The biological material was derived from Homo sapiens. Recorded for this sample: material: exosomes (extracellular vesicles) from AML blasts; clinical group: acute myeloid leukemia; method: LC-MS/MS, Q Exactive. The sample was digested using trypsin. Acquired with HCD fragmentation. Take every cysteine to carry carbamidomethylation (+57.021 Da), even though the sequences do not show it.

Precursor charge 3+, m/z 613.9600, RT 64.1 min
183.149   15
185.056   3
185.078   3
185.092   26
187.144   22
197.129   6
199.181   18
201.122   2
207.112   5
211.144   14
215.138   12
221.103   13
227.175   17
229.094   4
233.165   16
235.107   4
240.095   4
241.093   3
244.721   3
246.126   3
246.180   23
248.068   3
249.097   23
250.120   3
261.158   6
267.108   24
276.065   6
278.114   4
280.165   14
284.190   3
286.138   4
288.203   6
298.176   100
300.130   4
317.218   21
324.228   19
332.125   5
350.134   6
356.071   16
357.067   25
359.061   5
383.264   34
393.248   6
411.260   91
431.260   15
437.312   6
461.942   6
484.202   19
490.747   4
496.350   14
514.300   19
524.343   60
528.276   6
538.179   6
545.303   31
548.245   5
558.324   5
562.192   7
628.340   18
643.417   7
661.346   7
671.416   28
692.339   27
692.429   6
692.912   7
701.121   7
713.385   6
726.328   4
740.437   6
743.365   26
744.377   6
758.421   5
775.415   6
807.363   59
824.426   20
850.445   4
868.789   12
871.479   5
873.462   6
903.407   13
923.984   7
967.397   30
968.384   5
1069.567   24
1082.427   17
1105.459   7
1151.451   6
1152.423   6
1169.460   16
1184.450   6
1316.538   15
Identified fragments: y2 at 246.180, y3 at 317.218, y4 at 431.260, y5 at 545.303, y6 at 692.339, y7 at 807.363, y8 at 967.397, y8 2+ at 484.202, y9 at 1082.427, y10 at 1169.460, y11 at 1316.538, b2 at 185.092, b3 at 298.176, b4 at 411.260, b5 at 524.343, b6 at 671.416, b8 at 873.462, y5-NH3 at 528.276, y6-CH4SO at 628.340, y7-CH4SO at 743.365, y10-CH4SO at 1105.459, y10-H2O at 1151.451, y10-NH3 at 1152.423, b3-H2O at 280.165, b4-H2O at 393.248, b7-H2O at 740.437, a4 at 383.264, a5 at 496.350, a6 at 643.417, int PL-CO at 183.149, int LI-CO at 199.181, int FS-CO at 207.112, int PL at 211.144, int LI at 227.175, int NN at 229.094, int IF-CO at 233.165, int FS at 235.107, int DC-CO at 248.068, int IF at 261.158, int DC at 276.065, int NNA at 300.130, int PLI at 324.228, int FSD-H2O at 332.125, int FSD at 350.134, int PLII at 437.312
Suggested sequence: SPLIIFSDCDM[Oxidation]NNAVK
ID confidence: 99%
Not ruled out: -
Mods: oxidation on M11; Share of listed intensity explained: 69%; Bonds covered: 13 of 15; Protein: 4-trimethylaminobutyraldehyde dehydrogenase (ALDH9A1, P49189); Residues: 259-274; Species: Homo sapiens; Measured neutral mass: 1838.858 Da